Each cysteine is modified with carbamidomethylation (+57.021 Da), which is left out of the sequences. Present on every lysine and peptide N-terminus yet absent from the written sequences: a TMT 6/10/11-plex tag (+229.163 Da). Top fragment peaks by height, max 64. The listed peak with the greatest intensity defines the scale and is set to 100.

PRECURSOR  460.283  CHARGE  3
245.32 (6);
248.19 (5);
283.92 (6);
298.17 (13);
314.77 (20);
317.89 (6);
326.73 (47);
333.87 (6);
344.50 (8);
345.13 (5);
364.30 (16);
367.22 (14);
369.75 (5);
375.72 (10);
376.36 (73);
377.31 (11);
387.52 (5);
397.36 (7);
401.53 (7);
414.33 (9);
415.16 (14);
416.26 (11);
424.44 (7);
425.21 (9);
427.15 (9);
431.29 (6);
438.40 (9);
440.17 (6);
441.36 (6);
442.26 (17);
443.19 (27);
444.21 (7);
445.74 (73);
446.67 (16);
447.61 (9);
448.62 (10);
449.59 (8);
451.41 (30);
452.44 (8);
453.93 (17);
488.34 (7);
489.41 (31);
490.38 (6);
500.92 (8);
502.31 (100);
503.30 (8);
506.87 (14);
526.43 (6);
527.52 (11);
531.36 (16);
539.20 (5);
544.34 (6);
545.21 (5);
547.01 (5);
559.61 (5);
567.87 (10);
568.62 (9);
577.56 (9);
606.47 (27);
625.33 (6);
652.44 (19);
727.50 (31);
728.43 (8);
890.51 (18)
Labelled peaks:
m/z 376.36: y1 +K
m/z 489.41: y2 +L
m/z 245.32: y2^2
m/z 652.44: y3 +Y
m/z 326.73: y3^2
m/z 531.36: b3 +SDV
m/z 314.77: b4^2 +P
m/z 727.50: b5 +V
m/z 364.30: b5^2
m/z 890.51: b6 +Y
m/z 445.74: b6^2
m/z 502.31: b7^2 +L
m/z 414.33: b2-H2O
m/z 377.31: y1 13C
m/z 490.38: y2 13C
m/z 728.43: b5 13C
Potential peptides:
1. SDVPVYLK [95%]
Molecular formula: C59[13C]8H109N11[15N]2O17 | Backbone bonds with an ion: 5 of 7 | Protein: Centrosomal protein of 170 kDa (CEP170, Q5SW79) | Observed mass: 1377.827 Da | Residues whose order the peaks leave open: S1-V3

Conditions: The specimen is from Homo sapiens. Digestion: trypsin. How were the spectra acquired? On Orbitrap Fusion, using CID. Low-resolution MS/MS; allow 0.5 m/z on fragment masses.